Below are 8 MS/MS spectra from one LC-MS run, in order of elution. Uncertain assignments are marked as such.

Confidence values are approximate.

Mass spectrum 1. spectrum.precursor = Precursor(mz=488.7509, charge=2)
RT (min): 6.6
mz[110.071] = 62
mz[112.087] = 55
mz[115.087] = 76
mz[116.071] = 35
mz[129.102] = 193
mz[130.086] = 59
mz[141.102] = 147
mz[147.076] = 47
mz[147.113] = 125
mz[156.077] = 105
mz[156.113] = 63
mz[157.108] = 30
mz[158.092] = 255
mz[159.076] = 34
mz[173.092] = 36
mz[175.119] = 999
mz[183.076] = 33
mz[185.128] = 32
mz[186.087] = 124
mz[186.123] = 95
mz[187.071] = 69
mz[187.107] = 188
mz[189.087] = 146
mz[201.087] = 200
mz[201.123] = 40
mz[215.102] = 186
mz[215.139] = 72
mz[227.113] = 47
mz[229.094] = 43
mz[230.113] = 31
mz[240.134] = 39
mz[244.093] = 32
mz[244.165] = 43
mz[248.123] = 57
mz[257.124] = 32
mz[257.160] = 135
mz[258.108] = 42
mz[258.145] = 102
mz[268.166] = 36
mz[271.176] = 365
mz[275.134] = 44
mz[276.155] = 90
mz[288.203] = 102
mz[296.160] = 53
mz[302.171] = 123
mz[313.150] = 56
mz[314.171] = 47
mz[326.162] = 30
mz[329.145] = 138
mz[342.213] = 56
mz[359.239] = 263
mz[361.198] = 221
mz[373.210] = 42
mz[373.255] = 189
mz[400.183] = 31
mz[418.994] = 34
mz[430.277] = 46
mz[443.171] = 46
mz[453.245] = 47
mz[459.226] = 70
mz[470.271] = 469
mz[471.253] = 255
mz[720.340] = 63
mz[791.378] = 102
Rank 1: unidentified
Observed mass: 975.487 Da

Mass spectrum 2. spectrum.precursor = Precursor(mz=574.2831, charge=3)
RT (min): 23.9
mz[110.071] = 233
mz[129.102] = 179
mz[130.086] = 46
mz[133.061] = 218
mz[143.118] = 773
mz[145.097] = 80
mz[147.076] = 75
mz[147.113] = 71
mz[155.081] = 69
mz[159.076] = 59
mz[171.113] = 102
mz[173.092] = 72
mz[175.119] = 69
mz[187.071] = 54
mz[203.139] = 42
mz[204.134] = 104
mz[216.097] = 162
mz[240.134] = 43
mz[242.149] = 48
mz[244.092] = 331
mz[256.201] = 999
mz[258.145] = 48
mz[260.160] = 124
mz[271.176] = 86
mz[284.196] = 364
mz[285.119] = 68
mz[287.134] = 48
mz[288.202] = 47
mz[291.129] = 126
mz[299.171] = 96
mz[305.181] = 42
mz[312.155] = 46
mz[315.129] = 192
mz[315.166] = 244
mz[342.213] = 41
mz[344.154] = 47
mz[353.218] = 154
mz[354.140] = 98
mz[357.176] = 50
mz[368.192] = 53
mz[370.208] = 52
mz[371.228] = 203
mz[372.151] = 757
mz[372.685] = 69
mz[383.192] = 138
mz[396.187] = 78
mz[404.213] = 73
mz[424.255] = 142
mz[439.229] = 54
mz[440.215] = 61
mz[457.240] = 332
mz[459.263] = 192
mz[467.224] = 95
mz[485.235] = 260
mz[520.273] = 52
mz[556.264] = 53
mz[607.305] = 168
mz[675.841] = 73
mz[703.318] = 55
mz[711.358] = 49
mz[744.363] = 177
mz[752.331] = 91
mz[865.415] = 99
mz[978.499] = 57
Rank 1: unassigned
Observed mass: 1719.827 Da

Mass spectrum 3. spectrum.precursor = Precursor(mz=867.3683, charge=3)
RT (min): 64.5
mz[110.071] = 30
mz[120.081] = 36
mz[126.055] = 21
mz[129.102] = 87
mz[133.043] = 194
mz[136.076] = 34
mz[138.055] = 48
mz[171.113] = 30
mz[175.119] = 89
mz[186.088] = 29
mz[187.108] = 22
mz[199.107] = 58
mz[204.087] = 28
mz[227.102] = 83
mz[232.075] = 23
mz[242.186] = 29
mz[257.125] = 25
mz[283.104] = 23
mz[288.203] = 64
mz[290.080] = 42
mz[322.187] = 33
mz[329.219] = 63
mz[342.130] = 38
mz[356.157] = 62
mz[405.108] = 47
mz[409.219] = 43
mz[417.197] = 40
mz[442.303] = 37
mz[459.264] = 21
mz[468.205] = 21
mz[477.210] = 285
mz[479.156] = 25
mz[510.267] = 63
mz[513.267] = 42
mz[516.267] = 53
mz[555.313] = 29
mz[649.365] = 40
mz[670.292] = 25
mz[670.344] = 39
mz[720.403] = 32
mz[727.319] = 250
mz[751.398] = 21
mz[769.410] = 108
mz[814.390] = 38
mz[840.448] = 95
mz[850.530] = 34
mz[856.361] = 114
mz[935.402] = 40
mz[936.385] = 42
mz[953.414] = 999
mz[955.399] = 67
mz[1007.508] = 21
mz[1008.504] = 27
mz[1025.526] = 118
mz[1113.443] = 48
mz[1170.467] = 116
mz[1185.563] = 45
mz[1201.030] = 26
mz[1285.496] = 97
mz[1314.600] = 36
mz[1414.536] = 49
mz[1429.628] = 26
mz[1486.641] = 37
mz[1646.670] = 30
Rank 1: KLSPEDVANAC[+57.0215]EDGC[+57.0215]PEGC[+57.0215]TSFR as its M+1 isotope
How sure: very strong
Modified residues: carbamidomethylation on C11, carbamidomethylation on C15 and carbamidomethylation on C19 | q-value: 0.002 | Protein: Rod cGMP-specific 3',5'-cyclic phosphodiesterase subunit beta (PDE6B, P23439) | Observed mass: 2599.083 Da (M+1 peak)
Identified fragments:
mz,ion
175.12,y1
322.19,y2
409.22,y3
510.27,y4
670.29,y5
727.32,y6
856.36,y7
953.41,y8
477.21,y8++
1113.44,y9
1170.47,y10
1285.50,y11
1414.54,y12
242.19,b2
329.22,b3
555.31,b5
670.34,b6
769.41,b7
840.45,b8
1025.53,b10
513.27,b10++
1185.56,b11
1314.60,b12
1429.63,b13
1486.64,b14
1646.67,b15
935.40,y8-H2O
936.39,y8-NH3
468.21,y8-H2O++
751.40,b7-H2O
1007.51,b10-H2O
1008.50,b10-NH3
171.11,internal VA
186.09,internal AN
199.11,internal PE-CO
227.10,internal PE
232.08,internal AC[+57.0215]
257.13,internal ANA
290.08,internal C[+57.0215]E
342.13,internal PED
405.11,internal C[+57.0215]ED
120.08,immonium F
133.04,immonium C(cam)

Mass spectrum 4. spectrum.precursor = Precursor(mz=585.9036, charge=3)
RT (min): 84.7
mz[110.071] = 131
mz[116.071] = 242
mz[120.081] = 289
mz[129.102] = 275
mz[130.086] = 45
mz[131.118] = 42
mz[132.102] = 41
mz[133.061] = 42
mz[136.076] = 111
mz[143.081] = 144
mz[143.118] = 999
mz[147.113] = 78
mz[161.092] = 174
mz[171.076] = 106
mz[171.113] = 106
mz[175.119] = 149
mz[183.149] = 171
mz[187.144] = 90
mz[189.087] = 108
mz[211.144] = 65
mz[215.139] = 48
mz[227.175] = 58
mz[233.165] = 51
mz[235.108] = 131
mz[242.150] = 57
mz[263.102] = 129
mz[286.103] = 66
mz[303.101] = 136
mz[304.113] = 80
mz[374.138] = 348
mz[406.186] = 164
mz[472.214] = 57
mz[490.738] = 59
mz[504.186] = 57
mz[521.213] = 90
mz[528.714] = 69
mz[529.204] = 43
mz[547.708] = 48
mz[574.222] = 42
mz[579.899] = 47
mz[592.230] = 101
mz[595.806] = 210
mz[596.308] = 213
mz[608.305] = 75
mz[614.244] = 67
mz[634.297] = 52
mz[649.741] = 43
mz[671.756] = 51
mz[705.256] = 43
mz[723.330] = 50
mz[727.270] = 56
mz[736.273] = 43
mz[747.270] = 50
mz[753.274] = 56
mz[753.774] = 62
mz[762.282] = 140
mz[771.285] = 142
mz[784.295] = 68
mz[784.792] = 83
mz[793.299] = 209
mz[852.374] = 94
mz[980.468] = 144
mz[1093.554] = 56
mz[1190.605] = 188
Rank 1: GINEDTYSGFLDC[+57.0215]AR and a calcium ion in place of two protons (+37.947 Da), position not fixed by the fragments
How sure: strong
Protein: Mitochondrial glutamate carrier 1 (SLC25A22, Q08DK4) | Observed mass: 1754.689 Da
Identified fragments:
mz,ion
175.12,y1
406.19,y3
521.21,y4
634.30,y5
671.76,y11++
736.27,y12++
793.30,y13++
529.20,y13+++
171.11,b2
504.19,y4-NH3
727.27,y12-H2O++
784.30,y13-H2O++
784.79,y13-NH3++
143.12,a2
579.90,prec-H2O+++
120.08,immonium F
136.08,immonium Y

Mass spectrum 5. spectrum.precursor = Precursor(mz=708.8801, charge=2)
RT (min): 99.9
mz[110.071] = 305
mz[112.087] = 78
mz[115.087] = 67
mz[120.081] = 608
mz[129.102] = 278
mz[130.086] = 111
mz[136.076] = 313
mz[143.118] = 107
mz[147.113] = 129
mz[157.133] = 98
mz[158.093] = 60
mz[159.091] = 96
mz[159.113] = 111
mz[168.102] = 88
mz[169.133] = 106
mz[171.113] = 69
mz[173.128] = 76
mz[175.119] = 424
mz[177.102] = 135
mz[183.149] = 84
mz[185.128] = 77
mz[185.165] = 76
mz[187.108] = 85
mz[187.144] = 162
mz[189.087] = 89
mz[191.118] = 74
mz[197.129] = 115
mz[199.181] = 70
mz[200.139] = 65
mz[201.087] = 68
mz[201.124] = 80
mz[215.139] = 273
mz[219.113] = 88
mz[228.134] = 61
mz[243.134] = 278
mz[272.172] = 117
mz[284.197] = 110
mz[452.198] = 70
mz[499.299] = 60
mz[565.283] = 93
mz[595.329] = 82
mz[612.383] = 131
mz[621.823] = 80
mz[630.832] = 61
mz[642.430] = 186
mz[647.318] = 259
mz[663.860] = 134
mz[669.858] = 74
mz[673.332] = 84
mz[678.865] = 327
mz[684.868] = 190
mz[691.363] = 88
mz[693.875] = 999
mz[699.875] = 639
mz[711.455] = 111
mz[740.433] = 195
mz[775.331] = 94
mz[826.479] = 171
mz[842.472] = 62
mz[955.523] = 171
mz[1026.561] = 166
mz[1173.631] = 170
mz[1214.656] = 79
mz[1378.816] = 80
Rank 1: no reliable match
Observed mass: 1415.746 Da

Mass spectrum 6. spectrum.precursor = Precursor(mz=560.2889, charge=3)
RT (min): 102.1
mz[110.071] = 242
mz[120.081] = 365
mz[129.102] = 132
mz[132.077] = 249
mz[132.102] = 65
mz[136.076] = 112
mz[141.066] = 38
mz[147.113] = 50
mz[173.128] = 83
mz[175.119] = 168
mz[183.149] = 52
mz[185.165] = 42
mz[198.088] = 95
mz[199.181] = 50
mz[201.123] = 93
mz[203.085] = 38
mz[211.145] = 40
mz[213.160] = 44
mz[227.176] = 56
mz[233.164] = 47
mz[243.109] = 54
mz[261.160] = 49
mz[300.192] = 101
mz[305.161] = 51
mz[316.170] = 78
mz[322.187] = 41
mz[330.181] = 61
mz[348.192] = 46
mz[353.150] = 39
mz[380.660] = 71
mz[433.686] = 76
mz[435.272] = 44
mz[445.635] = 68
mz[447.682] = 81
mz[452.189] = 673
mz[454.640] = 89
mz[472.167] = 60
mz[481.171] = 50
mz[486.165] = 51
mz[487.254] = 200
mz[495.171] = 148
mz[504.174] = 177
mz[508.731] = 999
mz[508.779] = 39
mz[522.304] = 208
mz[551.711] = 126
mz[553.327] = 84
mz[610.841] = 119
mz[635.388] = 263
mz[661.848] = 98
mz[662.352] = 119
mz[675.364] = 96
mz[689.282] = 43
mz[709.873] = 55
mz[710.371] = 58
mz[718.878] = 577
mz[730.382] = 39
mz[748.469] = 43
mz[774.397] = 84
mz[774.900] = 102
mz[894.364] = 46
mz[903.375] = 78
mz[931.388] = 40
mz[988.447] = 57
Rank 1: [+57.0215]-GQSEDRNSLLSLFR
How sure: moderate
Observed mass: 1677.845 Da
Identified fragments:
mz,ion
175.12,y1
322.19,y2
435.27,y3
522.30,y4
635.39,y5
748.47,y6
553.33,y9++
610.84,y10++
675.36,y11++
718.88,y12++
243.11,b2
931.39,b8
305.16,y2-NH3
709.87,y12-H2O++
710.37,y12-NH3++
774.40,y13-NH3++
330.18,internal SLF-H2O
348.19,internal SLF
120.08,immonium F
774.90,y13-NH3++ iso1

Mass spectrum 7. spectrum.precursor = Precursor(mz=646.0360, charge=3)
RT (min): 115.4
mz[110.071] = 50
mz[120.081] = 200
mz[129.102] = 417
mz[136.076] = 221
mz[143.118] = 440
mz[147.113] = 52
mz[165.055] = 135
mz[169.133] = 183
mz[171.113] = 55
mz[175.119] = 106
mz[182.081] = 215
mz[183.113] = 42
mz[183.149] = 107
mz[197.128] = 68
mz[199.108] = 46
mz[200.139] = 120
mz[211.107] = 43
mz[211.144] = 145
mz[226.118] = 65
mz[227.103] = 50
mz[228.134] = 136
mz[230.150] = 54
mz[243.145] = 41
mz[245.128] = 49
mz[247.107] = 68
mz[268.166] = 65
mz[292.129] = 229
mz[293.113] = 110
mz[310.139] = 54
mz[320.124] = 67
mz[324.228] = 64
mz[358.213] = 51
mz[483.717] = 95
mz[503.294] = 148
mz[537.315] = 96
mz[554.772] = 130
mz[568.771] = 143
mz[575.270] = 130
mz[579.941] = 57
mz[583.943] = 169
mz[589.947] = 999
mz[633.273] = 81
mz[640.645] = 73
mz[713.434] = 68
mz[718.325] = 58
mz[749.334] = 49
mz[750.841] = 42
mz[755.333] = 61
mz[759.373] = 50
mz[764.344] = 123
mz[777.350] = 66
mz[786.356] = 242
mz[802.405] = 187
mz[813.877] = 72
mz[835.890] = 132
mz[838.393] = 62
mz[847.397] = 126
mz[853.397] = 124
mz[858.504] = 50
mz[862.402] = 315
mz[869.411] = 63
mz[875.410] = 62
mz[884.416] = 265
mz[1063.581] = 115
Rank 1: LNKPFIFDTKPLIVQY
How sure: strong
Modified residues: none | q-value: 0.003 | Protein: Calnexin (CANX, A7Z066) | Observed mass: 1935.086 Da | Termini: one end was not made by the enzyme
Identified fragments:
mz,ion
182.08,y1
310.14,y2
228.13,b2
713.43,b6
292.13,y2-H2O
293.11,y2-NH3
211.11,b2-NH3
200.14,a2
120.08,immonium F
136.08,immonium Y

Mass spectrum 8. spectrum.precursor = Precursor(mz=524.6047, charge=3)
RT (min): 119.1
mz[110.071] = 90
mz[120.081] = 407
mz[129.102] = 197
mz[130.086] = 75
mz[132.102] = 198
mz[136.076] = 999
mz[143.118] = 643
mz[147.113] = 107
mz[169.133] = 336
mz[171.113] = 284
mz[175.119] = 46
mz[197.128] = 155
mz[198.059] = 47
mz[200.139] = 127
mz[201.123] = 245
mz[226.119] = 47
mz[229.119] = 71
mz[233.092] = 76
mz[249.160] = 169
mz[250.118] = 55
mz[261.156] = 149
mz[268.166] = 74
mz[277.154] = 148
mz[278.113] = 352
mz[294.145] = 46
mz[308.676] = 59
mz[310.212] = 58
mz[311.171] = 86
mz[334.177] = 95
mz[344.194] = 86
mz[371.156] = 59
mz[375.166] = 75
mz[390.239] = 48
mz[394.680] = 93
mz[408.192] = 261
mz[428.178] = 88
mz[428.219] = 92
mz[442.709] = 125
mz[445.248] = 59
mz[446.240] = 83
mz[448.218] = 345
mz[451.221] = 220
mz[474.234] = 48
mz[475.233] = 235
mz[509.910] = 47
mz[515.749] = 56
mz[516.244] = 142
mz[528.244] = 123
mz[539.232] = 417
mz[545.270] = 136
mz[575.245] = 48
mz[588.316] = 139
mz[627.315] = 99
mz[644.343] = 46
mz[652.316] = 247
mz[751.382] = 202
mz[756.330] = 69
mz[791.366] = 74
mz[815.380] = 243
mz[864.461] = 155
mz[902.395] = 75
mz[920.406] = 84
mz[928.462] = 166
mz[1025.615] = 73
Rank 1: AVYNPVIYIMM[+15.9949]NK
How sure: strong
Lower-ranked matches: AVYNPVIYIM[+15.9949]MNK (very weak)
Same sequence; the site is what is uncertain.
Modified residues: oxidation on M11 | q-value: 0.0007 | Protein: Rhodopsin (RHO, P02699) | Observed mass: 1570.792 Da | Termini: one end was not made by the enzyme
Identified fragments, taking the likeliest candidate:
mz,ion
147.11,y1
261.16,y2
408.19,y3
539.23,y4
652.32,y5
815.38,y6
928.46,y7
171.11,b2
334.18,b3
448.22,b4
545.27,b5
644.34,b6
129.10,y1-H2O
130.09,y1-NH3
344.19,y3-CH4SO
475.23,y4-CH4SO
588.32,y5-CH4SO
751.38,y6-CH4SO
864.46,y7-CH4SO
528.24,b5-NH3
627.32,b6-NH3
143.12,a2
169.13,internal PV-CO
197.13,internal PV
249.16,internal IY-CO
250.12,internal YN-CO
277.15,internal IY
278.11,internal YN
310.21,internal PVI
311.17,internal NPV
375.17,internal YNP
390.24,internal IYI
474.23,internal VYNP
136.08,immonium Y

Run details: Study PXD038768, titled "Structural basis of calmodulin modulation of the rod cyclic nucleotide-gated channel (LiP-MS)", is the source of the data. Species of origin: Bos taurus. Recorded for this sample: material: rod outer segment membranes. Proteolysis was carried out with trypsin. Which instrument and fragmentation? Orbitrap Exploris 480 and HCD.